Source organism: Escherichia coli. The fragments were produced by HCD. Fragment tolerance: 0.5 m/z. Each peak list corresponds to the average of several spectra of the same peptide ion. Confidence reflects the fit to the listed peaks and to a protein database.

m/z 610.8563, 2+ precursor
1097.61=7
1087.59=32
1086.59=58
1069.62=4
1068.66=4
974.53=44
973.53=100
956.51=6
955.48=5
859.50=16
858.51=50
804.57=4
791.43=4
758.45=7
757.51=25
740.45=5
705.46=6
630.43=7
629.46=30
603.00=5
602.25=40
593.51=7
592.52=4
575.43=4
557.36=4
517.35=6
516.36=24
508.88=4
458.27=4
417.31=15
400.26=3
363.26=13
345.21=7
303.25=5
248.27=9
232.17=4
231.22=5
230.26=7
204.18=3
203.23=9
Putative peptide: KL[Label:13C(6)]DTQLVNAGR
Reliability: firm, 99%
Next best: none in contention
Mods: a heavy SILAC label on L2
Monoisotopic mass: 1219.6980 Da
Explained intensity: 75%
Backbone bonds with an ion: 8 of 10
Order taken from the database: K1-L2, G10-R11
Fragment matches:
232.17  y2
303.25  y3
417.31  y4
516.36  y5
629.46  y6
757.51  y7
858.51  y8
973.53  y9
248.27  b2
363.26  b3
592.52  b5
705.46  b6
804.57  b7
400.26  y4-NH3
740.45  y7-NH3
955.48  y9-H2O
956.51  y9-NH3
230.26  b2-H2O
345.21  b3-H2O
575.43  b5-NH3
602.25  precursor-H2O++
517.35  y5 M+1
630.43  y6 M+1
758.45  y7 M+1
859.50  y8 M+1
974.53  y9 M+1